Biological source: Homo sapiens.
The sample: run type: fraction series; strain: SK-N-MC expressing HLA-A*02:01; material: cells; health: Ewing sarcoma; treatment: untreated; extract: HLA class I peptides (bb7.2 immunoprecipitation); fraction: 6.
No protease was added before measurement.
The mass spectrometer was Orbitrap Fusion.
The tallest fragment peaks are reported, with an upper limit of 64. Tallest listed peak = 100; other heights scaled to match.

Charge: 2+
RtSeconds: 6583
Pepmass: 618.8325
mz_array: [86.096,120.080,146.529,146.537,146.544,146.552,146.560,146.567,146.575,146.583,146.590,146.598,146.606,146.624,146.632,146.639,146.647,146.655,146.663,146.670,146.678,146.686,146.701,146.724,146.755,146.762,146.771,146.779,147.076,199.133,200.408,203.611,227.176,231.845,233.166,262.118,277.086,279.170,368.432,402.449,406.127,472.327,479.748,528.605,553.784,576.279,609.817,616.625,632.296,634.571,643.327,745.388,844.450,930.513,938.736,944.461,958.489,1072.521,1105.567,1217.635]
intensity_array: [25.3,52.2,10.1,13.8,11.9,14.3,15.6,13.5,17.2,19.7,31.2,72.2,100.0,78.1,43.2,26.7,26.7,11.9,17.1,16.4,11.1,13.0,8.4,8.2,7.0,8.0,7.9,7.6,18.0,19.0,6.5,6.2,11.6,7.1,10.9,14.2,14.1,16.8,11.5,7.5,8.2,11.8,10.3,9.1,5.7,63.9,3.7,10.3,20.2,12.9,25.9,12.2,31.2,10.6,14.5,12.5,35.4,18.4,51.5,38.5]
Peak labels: [(120.080, "imm. F"), (1105.567, "b9"), (958.489, "b8"), (844.450, "b7"), (86.096, "imm. L/I"), (632.296, "b5"), (279.170, "y2"), (745.388, "b6"), (227.176, "b2"), (406.127, "internal M(+15.99)EE")]
Suggested sequence: LLM(+15.99)EELVNFI 99%
Chemical formula: C57H93N11O17S
Monoisotopic mass: 1235.6472 Da
Error: +2.7 ppm
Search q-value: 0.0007
Protein: Integrator complex subunit 9 (INTS9, Q9NV88)
Protein positions: 135-144
Organism: Homo sapiens
Measured neutral mass: 1235.650 Da